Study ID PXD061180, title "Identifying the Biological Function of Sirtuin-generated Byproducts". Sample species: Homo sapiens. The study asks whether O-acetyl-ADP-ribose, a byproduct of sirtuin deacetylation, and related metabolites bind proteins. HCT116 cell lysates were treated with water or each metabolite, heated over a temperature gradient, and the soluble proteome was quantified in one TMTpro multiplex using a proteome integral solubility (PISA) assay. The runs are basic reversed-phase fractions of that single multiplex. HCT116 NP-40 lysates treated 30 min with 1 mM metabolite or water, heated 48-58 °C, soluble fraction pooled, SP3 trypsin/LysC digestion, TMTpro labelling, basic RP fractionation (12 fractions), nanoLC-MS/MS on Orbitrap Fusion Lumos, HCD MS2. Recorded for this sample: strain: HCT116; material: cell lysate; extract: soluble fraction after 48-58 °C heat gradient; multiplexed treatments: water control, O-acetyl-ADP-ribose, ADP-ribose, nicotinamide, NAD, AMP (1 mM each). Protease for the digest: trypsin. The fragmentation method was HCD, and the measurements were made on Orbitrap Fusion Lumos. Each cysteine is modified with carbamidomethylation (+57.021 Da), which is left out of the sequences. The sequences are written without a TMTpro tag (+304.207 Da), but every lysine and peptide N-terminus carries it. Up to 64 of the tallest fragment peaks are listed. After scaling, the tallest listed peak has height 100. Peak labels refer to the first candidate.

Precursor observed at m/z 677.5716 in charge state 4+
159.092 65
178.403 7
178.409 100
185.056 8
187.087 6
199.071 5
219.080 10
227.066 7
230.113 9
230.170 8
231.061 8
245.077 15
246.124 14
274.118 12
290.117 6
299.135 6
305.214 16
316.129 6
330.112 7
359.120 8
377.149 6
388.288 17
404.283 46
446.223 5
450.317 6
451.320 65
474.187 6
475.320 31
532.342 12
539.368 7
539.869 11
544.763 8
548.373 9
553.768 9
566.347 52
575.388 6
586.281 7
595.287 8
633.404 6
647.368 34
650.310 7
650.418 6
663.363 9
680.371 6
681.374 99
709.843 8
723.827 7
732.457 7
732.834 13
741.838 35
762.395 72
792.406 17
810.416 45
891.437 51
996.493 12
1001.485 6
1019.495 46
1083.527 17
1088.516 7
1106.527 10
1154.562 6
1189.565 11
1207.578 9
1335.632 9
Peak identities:
  159.092 W immonium
  219.080 internal M[+15.9949]A
  227.066 internal DE-H2O
  230.113 internal TQ
  231.061 internal DD
  245.077 internal DE
  246.124 internal SW-CO
  274.118 internal SW
  290.117 internal M[+15.9949]AA
  305.214 cleaved tag
  316.129 internal WE
  359.120 internal AGDD
  377.149 internal TQM[+15.9949]
  404.283 b(1)
  451.320 y(1)
  475.320 b(2)
  532.342 b(3)
  566.347 y(2)
  647.368 b(4)
  663.363 y(3)-H2O
  681.374 y(3)
  762.395 b(5)
  792.406 y(4)-H2O
  810.416 y(4)
  891.437 b(6)
  996.493 y(5)
  1001.485 b(7)-H2O
  1019.495 b(7)
  1083.527 y(6)
  1088.516 b(8)-H2O
  1106.527 b(8)
  1154.562 y(7)
  1189.565 b(9)-H2O
  1207.578 b(9)
  1335.632 b(10)
Peptide call: VAGDDEQSTQM[+15.9949]AASWEDDK, 99%
Modifications: oxidation on M11 | Formula: C100[13C]14H177N25[15N]4O44S | Matched intensity: 71% | Backbone bonds with an ion: 17 of 18 | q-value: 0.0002 | Protein match: UBX domain-containing protein 4 (UBXN4, Q92575) | Observed mass: 2706.257 Da